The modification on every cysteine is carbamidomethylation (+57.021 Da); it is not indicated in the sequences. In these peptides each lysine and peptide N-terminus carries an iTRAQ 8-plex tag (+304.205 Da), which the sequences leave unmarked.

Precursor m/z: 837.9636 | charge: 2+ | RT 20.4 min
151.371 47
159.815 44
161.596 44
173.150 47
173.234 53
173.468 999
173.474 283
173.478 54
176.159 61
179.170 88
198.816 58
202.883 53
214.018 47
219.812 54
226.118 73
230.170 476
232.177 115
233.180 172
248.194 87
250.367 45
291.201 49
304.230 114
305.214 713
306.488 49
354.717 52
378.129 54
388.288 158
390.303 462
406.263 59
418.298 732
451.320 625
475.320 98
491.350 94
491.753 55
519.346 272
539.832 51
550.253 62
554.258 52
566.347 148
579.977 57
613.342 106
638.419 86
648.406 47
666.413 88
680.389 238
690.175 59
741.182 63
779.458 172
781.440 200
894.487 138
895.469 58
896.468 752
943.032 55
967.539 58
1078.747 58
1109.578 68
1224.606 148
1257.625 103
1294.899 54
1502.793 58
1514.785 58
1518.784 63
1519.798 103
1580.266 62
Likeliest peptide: LTFDDVNDK
ID confidence: 99%
Modified residues: only the fixed ones | Elemental formula: C60[13C]14H119N17[15N]2O24 | Mass error: +2.4 ppm | Matched intensity: 53% | Cleavages seen: 8 of 8 | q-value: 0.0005 | Order taken from the database: none
Peak assignments: tag ion = 305.214 | internal FDD = 378.129 | a1+ = 390.303 | b1+ = 418.298 | y1+ = 451.320 | a2+ = 491.350 | b2+ = 519.346 | y2+ = 566.347 | a3+ = 638.419 | b3-H2O+ = 648.406 | b3+ = 666.413 | y3+ = 680.389 | y4+ = 779.458 | b4+ = 781.440 | y5+ = 894.487 | b5+ = 896.468 | b7+ = 1109.578 | b8+ = 1224.606 | y8+ = 1257.625

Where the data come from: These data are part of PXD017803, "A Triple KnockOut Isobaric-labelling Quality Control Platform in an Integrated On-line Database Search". Material from Saccharomyces cerevisiae was analysed. Proteolytic enzyme: trypsin. Fragmentation | HCD.